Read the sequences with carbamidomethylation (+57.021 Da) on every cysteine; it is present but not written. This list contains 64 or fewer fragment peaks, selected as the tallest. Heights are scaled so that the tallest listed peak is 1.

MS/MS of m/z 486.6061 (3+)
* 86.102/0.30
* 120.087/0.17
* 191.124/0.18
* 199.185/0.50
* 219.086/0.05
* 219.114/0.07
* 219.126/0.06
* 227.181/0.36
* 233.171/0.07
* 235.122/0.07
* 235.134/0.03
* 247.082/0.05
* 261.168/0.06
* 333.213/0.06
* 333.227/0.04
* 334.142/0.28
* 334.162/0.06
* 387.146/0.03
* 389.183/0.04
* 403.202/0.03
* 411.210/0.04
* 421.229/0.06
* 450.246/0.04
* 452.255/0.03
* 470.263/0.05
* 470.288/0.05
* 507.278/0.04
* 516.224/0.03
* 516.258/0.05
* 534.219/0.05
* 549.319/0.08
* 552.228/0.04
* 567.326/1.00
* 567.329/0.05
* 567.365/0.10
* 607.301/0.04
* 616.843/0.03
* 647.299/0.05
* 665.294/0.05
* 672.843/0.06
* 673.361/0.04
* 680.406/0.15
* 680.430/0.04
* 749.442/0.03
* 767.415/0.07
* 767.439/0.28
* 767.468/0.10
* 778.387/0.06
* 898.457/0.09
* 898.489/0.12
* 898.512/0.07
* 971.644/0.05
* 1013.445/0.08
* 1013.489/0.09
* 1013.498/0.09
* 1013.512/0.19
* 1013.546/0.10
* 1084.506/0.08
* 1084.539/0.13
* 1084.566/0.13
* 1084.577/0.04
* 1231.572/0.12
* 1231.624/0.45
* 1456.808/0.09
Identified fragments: 199.19: a2, 219.11: internal FA, 227.18: b2, 235.12: internal PH, 333.21: y3, 334.14: internal FAD, 411.21: y11(3+), 452.26: y4-H2O, 470.26: y4, 507.28: y9(2+), 549.32: y5-H2O, 567.33: y5, 607.30: y11-H2O(2+), 672.84: y12(2+), 673.36: b6-H2O, 680.41: y6, 749.44: y7-H2O, 767.44: y7, 778.39: b7, 898.49: y8, 1013.51: y9, 1084.54: y10, 1231.62: y11
What it could be:
* LLFADMSIPHSVK [near certain]
Chemical formula: C67H108N16O18S
Explained intensity: 58%
Cleavages seen: 10 of 12
Protein: Alpha-2-macroglobulin bait region domain-containing protein (FJT64_024676, A0A6A4W9W6)
Taxon: Amphibalanus amphitrite
Measured neutral mass: 1456.796 Da

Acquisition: Sample source (organism): Amphibalanus amphitrite. Recorded for this sample: material: adhesive (gummy glue). The peptides result from digestion with trypsin. Note that the instrument was TripleTOF 5600.